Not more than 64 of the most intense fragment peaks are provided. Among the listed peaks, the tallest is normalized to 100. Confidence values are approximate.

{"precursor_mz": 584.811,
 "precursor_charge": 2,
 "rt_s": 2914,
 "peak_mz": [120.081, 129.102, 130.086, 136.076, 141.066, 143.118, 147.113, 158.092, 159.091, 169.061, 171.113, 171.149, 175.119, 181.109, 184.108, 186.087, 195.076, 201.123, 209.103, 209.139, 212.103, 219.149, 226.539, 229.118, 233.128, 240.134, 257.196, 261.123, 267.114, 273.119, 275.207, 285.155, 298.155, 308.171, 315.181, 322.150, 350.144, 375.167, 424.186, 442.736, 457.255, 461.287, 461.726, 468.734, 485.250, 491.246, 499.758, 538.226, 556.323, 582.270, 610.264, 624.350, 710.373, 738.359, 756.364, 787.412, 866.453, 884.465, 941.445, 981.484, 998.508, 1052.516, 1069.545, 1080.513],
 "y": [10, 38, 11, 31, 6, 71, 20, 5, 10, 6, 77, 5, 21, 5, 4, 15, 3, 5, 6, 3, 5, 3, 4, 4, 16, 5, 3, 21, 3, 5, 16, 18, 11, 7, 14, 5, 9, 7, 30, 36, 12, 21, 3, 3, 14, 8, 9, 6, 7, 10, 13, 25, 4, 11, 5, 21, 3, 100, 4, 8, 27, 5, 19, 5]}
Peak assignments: 129.10 = y1-H2O, 130.09 = y1-NH3, 136.08 = imm Y, 143.12 = a2, 147.11 = y1, 158.09 = internal AN-CO, 159.09 = imm W, 171.11 = b2, 184.11 = internal NP-CO, 186.09 = internal AN, 212.10 = internal NP, 233.13 = internal PY-CO, 257.20 = y2-H2O, 261.12 = internal PY, 275.21 = y2, 285.16 = b3, 315.18 = internal WK, 375.17 = internal NPY, 424.19 = internal PYY, 442.74 = y6++, 461.29 = y3, 491.25 = y7-NH3++, 499.76 = y7++, 538.23 = internal NPYY, 610.26 = internal PYYW, 624.35 = y4, 738.36 = internal PYYWK, 787.41 = y5, 884.47 = y6, 981.48 = y7-NH3, 998.51 = y7, 1052.52 = y8-NH3, 1069.55 = y8
Interpretation: VANPYYWKK
Chance of being right: 0.99
Calculated mass: 1167.6077 Da; Bond coverage: 8 of 8; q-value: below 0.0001; Protein's organism: Fervidobacterium pennivorans; Observed mass: 1167.607 Da; Order not fixed by the main ion series: none

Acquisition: In terms of species, the sample is from Fervidobacterium pennivorans DSM 9078. Conditions of this sample: strain: DSM 9078; genome: CP003260. The proteins had been digested by trypsin. Acquired on Orbitrap Exploris 480.